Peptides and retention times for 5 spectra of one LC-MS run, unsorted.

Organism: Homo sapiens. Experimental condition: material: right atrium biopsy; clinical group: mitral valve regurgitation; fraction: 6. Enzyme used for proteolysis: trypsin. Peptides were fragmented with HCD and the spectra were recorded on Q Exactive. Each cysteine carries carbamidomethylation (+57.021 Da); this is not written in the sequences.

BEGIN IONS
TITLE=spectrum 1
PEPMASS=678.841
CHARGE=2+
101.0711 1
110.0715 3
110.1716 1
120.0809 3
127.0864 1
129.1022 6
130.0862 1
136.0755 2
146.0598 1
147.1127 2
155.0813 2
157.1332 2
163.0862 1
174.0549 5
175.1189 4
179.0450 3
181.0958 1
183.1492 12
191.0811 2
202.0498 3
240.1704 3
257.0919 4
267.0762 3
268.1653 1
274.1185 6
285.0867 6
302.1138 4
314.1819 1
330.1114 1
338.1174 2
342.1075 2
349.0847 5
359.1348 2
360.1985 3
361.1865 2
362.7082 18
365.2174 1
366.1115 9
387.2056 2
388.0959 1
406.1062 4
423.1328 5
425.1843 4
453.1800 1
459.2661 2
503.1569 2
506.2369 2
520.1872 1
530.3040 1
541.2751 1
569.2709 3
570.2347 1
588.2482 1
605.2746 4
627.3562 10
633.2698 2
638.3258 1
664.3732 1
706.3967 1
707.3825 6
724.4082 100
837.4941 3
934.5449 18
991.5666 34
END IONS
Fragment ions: {"y1 +R": 175.1189, "y3 +NA": 360.1985, "y4 +V": 459.2661, "y5 +A": 530.3040, "y6 +P": 627.3562, "y6(2+)": 314.1819, "y7 +P": 724.4082, "y7(2+)": 362.7082, "y8 +I": 837.4941, "y9 +P": 934.5449, "y10 +G": 991.5666, "b2 +W[+31.9898]M[+15.9949]": 366.1115, "b3 +G": 423.1328, "b4 +P": 520.1872, "b5 +I": 633.2698, "y7-NH3": 707.3825, "b2-CH4SO": 302.1138, "b3-CH4SO": 359.1348, "b5-CH4SO": 569.2709, "a1": 191.0811, "a2": 338.1174, "a5": 605.2746, "internal GP-CO": 127.0864, "internal GP": 155.0813, "internal GPI": 268.1653, "internal GPIP": 365.2174}
Proposed sequence: W[+31.9898]M[+15.9949]GPIPPAVNAR, 90%
RT (min): 34.0

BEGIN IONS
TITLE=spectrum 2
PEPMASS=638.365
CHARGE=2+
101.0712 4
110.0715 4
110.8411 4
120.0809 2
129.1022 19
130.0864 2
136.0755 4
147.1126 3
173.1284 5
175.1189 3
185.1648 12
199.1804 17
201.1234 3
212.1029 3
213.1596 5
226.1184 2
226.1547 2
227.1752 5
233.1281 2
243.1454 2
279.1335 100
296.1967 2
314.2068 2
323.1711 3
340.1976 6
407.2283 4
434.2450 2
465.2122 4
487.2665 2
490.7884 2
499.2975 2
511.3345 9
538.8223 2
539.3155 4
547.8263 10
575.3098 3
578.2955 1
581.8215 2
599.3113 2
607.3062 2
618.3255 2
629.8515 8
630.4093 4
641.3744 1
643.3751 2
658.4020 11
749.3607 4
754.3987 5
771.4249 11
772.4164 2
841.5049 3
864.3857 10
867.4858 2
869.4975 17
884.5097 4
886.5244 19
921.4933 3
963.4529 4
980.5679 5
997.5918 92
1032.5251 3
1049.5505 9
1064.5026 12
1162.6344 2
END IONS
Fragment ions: {"y2 +PY": 279.1335, "y3 +K": 407.2283, "y5 +PN": 618.3255, "y7 +RF": 921.4933, "y8 +Q": 1049.5505, "y9 +L": 1162.6344, "y9(2+)": 581.8215, "b2 +LL": 227.1752, "b4 +QR": 511.3345, "b5 +F": 658.4020, "b7 +PN": 869.4975, "b8 +K": 997.5918, "b8(2+)": 499.2975, "b9(2+) +P": 547.8263, "y8-NH3": 1032.5251, "b5-NH3": 641.3744, "b8-NH3": 980.5679, "b8-NH3(2+)": 490.7884, "b9-H2O(2+)": 538.8223, "b9-NH3(2+)": 539.3155, "a2": 199.1804, "a5": 630.4093, "a7": 841.5049, "precursor-NH3(2+)": 629.8515, "internal PN": 212.1029, "internal KP": 226.1547, "internal NK": 243.1454, "internal PNK": 340.1976, "internal FPNK": 487.2665, "immonium Q": 101.0712, "immonium F": 120.0809, "immonium Y": 136.0755}
Proposed sequence: LLQRFPNKPY, 99%
RT (min): 27.0

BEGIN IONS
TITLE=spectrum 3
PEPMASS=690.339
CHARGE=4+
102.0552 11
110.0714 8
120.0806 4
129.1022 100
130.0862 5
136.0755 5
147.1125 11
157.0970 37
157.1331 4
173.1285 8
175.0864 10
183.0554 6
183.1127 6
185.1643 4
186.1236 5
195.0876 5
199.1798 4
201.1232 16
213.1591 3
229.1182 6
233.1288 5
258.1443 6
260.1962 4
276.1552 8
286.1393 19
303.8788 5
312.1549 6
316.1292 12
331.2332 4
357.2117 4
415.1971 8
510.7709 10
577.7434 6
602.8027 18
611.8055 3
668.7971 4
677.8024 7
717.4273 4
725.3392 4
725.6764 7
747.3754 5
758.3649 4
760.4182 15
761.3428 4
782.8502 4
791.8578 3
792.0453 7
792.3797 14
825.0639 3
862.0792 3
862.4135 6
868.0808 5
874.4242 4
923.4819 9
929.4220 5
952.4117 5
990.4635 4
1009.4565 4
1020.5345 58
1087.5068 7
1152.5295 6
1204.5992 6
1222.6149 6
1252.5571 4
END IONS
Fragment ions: {"y1 +K": 147.1125, "y2 +I": 260.1962, "y3 +A": 331.2332, "y8": 760.4182, "y9 +Y": 923.4819, "y10 +P": 1020.5345, "y10(2+)": 510.7709, "y11 +W[+15.9949]": 1222.6149, "y11(2+)": 611.8055, "y18(2+)": 990.4635, "y20(2+) +GH": 1087.5068, "y20(3+)": 725.3392, "y21(3+) +V": 758.3649, "y22(3+) +T": 792.0453, "y23(3+) +V": 825.0639, "y24(3+) +E": 868.0808, "b2 +GV": 157.0970, "b3 +E": 286.1393, "y1-NH3": 130.0862, "y11-H2O": 1204.5992, "y11-H2O(2+)": 602.8027, "a2": 129.1022, "a3": 258.1443, "internal VT-CO": 173.1285, "internal VT-H2O": 183.1127, "internal GK": 186.1236, "internal GH": 195.0876, "internal VT": 201.1232, "internal VE": 229.1182, "internal VTVG": 357.2117, "immonium E": 102.0552, "immonium H": 110.0714, "immonium Y": 136.0755, "y20(3+) iso1": 725.6764, "y22(3+) iso1": 792.3797}
Proposed sequence: GVEVTVGHEQEEGGKW[+15.9949]PYAGTAEAIK, 90%
RT (min): 33.3

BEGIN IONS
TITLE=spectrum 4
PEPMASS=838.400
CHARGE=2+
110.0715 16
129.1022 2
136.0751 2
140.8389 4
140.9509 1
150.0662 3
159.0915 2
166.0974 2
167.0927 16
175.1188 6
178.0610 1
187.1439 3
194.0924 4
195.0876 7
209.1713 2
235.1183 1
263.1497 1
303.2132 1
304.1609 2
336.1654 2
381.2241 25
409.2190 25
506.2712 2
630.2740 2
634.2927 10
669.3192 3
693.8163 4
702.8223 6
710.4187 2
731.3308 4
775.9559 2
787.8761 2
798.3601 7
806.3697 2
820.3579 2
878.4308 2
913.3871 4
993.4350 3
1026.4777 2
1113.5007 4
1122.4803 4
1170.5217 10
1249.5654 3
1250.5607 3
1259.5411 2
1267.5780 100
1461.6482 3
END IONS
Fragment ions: {"y1 +R": 175.1188, "y2 +E": 304.1609, "y5 +TTY": 669.3192, "y6 +E": 798.3601, "y7 +D": 913.3871, "y8 +L": 1026.4777, "y9 +S": 1113.5007, "y10 +G": 1170.5217, "y11 +P": 1267.5780, "y11(2+)": 634.2927, "y12(2+) +H": 702.8223, "y13 +G": 1461.6482, "y13(2+)": 731.3308, "y14(2+) +L": 787.8761, "b4": 409.2190, "b5 +P": 506.2712, "b9": 878.4308, "y11-H2O": 1249.5654, "y11-NH3": 1250.5607, "y12-H2O(2+)": 693.8163, "a2": 187.1439, "a4": 381.2241, "internal GH-CO": 167.0927, "internal GH": 195.0876, "internal HP": 235.1183, "immonium H": 110.0715, "immonium Y": 136.0751}
Proposed sequence: TLGHPGSLDETTYER, 99%
RT (min): 23.7

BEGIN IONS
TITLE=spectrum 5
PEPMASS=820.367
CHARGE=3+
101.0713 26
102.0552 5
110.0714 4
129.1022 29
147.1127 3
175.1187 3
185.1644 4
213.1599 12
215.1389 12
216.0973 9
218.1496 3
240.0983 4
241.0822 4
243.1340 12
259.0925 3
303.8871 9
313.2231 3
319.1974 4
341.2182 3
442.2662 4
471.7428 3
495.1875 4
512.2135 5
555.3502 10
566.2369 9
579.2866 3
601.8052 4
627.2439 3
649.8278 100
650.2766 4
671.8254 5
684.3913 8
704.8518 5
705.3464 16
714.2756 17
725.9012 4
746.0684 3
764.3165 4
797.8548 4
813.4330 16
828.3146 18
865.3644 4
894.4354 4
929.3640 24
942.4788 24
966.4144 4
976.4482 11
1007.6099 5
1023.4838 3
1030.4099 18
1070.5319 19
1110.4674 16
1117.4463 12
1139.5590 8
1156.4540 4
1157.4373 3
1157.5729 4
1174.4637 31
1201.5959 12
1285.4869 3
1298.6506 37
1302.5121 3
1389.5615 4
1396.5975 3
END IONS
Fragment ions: {"y1 +K": 147.1127, "y3 +W[+31.9898]M[+15.9949]": 512.2135, "y4 +D": 627.2439, "y5 +S": 714.2756, "y6 +N": 828.3146, "y7 +T": 929.3640, "y8 +T": 1030.4099, "y9 +S": 1117.4463, "y10 +G": 1174.4637, "y11 +Q": 1302.5121, "y12 +S": 1389.5615, "b3 +KIA": 313.2231, "b4 +E": 442.2662, "b5 +L": 555.3502, "b6 +E": 684.3913, "b7 +E": 813.4330, "b8 +E": 942.4788, "b8(2+)": 471.7428, "b9 +Q": 1070.5319, "b10 +S": 1157.5729, "b10(2+)": 579.2866, "b12(2+) +QG": 671.8254, "y1-H2O": 129.1022, "y3-NH3": 495.1875, "y5-CH4SO": 650.2766, "y6-CH4SO": 764.3165, "y7-CH4SO": 865.3644, "y8-CH4SO": 966.4144, "y10-CH4SO": 1110.4674, "y10-H2O": 1156.4540, "y10-NH3": 1157.4373, "y11-NH3": 1285.4869, "b10-H2O": 1139.5590, "immonium Q": 101.0713, "immonium E": 102.0552}
Proposed sequence: KIAELEEEQSQGSTTNSDW[+31.9898]M[+15.9949]K, 90%
RT (min): 24.9